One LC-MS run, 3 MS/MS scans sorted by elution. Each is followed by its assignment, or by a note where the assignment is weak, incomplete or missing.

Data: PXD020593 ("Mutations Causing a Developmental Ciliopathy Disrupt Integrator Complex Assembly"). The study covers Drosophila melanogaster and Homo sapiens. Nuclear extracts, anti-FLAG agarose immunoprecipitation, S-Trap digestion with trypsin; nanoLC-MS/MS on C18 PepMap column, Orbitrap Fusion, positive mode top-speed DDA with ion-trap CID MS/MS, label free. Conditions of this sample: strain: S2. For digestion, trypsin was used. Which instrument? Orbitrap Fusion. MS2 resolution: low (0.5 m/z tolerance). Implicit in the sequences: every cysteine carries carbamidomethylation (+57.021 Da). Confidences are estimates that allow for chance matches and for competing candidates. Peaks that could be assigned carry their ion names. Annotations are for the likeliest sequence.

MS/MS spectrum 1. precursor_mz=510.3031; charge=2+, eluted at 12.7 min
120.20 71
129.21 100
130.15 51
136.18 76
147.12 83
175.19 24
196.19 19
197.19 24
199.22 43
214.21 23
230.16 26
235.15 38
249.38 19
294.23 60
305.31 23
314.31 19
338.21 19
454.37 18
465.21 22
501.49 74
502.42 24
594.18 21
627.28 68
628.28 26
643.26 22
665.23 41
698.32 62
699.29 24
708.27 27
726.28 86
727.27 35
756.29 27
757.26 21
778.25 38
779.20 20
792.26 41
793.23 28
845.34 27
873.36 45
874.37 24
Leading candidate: none found

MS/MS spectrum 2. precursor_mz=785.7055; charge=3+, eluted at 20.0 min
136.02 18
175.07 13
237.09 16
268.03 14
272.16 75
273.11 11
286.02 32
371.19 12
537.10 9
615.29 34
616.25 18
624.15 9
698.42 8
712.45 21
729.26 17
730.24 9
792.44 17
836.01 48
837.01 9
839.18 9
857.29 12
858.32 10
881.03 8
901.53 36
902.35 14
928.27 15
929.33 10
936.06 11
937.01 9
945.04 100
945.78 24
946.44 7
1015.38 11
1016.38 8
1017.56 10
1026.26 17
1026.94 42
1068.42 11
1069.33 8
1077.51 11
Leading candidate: unknown

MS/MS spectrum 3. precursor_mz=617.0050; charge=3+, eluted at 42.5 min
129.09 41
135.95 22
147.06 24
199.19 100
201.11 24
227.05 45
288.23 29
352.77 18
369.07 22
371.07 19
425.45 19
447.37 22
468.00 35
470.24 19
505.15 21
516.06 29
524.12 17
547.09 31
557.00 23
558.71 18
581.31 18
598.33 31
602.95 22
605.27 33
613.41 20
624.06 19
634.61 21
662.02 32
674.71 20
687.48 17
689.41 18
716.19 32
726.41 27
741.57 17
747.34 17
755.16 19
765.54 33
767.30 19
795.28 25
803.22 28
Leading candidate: unassigned